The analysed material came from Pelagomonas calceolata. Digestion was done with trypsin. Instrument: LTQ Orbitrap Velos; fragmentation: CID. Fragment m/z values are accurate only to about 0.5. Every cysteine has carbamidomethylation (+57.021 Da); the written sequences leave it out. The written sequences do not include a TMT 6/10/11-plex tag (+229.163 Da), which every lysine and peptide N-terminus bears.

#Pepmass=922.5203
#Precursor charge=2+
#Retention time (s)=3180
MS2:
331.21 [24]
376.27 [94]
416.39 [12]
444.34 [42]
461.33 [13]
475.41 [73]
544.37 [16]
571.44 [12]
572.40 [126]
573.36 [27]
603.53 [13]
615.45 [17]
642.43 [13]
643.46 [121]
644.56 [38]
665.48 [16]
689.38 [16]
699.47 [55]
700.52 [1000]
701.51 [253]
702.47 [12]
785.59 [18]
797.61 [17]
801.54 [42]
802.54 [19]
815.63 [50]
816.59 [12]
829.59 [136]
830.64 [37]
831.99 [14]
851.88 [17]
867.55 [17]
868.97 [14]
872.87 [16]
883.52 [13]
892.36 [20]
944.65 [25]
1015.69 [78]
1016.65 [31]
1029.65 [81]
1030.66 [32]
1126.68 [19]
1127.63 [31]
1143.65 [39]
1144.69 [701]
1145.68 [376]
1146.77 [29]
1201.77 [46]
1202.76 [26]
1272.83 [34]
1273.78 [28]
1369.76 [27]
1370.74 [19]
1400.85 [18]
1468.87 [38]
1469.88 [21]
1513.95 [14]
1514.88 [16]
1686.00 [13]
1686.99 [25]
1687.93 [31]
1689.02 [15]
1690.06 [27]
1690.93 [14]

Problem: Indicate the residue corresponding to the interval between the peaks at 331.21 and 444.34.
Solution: The match is leucine or isoleucine (L/I): gap 113.13, residue mass 113.08.

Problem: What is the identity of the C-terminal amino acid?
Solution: K, lysine.

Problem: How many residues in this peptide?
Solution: 12 residues long.

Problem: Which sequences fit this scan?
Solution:
1. TLQAWAEDPQVK [high, 99%]

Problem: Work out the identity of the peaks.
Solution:
b1+	331.21
y1+	376.27
b2+	444.34
y2+	475.41
b3+	572.40
b3+ M+1	573.36
y3+	603.53
b4+	643.46
b4+ M+1	644.56
y4+	700.52
y4+ M+1	701.51
a5+	801.54
y5+	815.63
y5+ M+1	816.59
b5+	829.59
b5+ M+1	830.64
y6+	944.65
y7+	1015.69
y7+ M+1	1016.65
b7+	1029.65
b7+ M+1	1030.66
b8-H2O+	1126.68
b8-NH3+	1127.63
b8+	1144.69
b8+ M+1	1145.68
y8+	1201.77
y8+ M+1	1202.76
y9+	1272.83
y9+ M+1	1273.78
b10+	1369.76
b10+ M+1	1370.74
b11+	1468.87
b11+ M+1	1469.88

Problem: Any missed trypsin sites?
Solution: No missed sites.